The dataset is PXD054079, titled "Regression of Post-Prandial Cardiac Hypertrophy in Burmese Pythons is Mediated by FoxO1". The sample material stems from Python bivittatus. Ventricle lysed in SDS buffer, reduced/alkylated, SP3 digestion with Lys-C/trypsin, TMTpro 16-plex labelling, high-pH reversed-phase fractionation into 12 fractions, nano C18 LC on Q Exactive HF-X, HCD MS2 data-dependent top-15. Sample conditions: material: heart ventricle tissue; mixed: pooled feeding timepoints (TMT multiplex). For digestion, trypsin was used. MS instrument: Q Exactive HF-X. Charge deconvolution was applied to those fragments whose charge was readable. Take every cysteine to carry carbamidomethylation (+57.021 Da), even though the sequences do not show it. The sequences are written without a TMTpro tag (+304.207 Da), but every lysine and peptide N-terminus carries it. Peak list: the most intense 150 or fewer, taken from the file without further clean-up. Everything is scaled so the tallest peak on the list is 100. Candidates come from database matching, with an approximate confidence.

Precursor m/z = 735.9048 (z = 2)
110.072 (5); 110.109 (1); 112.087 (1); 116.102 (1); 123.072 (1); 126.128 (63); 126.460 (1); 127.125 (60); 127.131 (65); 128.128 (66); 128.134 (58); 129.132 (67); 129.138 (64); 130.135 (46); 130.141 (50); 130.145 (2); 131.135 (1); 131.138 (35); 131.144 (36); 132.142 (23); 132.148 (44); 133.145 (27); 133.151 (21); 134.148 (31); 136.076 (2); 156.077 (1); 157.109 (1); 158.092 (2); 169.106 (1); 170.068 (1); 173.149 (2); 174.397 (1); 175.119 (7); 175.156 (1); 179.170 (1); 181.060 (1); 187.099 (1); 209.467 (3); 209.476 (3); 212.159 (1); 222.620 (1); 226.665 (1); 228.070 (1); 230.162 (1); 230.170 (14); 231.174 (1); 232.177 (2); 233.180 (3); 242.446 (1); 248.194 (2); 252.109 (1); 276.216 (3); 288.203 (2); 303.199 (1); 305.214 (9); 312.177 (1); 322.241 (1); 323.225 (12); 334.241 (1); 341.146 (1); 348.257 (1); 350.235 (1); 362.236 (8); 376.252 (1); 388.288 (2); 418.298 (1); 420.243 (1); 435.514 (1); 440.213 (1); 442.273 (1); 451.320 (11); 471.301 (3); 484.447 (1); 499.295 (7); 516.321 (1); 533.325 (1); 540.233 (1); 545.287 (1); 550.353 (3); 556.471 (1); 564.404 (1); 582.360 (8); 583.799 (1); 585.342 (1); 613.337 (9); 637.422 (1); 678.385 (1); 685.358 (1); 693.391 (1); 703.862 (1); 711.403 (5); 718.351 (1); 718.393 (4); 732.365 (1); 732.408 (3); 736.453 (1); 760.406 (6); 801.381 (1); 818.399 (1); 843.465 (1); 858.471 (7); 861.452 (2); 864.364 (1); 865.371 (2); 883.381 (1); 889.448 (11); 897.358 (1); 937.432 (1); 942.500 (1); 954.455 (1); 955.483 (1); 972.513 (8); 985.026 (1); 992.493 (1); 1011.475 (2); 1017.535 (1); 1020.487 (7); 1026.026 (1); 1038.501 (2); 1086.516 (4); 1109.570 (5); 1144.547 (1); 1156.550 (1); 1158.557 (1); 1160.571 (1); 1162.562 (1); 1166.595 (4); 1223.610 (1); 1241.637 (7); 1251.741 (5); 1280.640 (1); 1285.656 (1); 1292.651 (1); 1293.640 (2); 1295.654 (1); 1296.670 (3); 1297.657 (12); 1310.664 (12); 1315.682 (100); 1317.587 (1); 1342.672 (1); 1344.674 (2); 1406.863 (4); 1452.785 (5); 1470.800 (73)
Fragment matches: 110.072 (H immonium), 126.128 (reporter ion), 127.125 (reporter ion), 127.131 (reporter ion), 128.128 (reporter ion), 128.134 (reporter ion), 129.132 (reporter ion), 129.138 (reporter ion), 130.135 (reporter ion), 130.141 (reporter ion), 130.145 (reporter ion), 131.135 (reporter ion), 131.138 (reporter ion), 131.144 (reporter ion), 132.142 (reporter ion), 132.148 (reporter ion), 133.145 (reporter ion), 133.151 (reporter ion), 134.148 (reporter ion), 305.214 (tag ion), 334.241 (a1), 362.236 (b1), 451.320 (y1), 471.301 (a2), 499.295 (b2), 582.360 (y2), 585.342 (a3), 613.337 (b3), 693.391 (y3-H2O), 711.403 (y3), 732.408 (a4), 760.406 (b4), 858.471 (y4), 861.452 (a5), 889.448 (b5), 955.483 (y5-NH3), 972.513 (y5), 992.493 (a6), 1020.487 (b6), 1109.570 (y6), 1470.800 (prec)
Possible sequences: {"GHNFEMK": "near certain, 99%"}
Modified residues: only the fixed ones | Molecular formula: C53[13C]14H105N13[15N]4O17S | Theoretical neutral mass: 1469.7946 Da | Error: +0.3 ppm | Matched intensity: 77% | Bonds covered: 6 of 6 | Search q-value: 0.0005 | Observed mass: 1469.795 Da | Residues the ladder does not order: none